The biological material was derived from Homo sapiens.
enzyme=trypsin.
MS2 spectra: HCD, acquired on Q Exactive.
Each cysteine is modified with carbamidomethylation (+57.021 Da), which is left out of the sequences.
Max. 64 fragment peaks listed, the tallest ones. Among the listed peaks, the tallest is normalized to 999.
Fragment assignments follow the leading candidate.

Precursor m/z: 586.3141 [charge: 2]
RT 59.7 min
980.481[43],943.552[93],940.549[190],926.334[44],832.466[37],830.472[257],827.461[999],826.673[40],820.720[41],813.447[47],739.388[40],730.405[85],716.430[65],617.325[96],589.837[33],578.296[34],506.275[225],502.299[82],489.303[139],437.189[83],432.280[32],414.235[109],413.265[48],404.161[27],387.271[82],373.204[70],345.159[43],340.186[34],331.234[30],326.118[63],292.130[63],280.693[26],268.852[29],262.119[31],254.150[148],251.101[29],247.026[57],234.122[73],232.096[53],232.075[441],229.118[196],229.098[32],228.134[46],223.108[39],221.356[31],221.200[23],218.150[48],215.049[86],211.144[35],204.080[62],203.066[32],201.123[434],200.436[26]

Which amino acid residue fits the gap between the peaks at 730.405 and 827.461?
The peaks are 97.056 apart, matching proline (P) with residue mass 97.053.

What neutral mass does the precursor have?
1170.614 Da, calculated as (m/z − 1.00728) × 2.

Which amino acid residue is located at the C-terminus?
Arginine (R).

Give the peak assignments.
827.461: y7
232.075: b2
201.123: ID-CO internal
229.118: ID internal
940.549: y8
414.235: y7 2+
617.325: y5
730.405: y6
502.299: y4
387.271: y3
204.080: a2
345.159: b3
211.144: LP internal

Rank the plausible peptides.
1. ACLPIDDVLR (confident, 99%)

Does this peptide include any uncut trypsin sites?
No site was missed.

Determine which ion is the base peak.
Identity of m/z 827.461: y7 - the last 7 residues (PIDDVLR), charge 1+.

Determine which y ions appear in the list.
y3, y4, y5, y6, y7 and y8.

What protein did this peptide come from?
Protein cereblon (CRBN, Q96SW2), residues 286 to 295.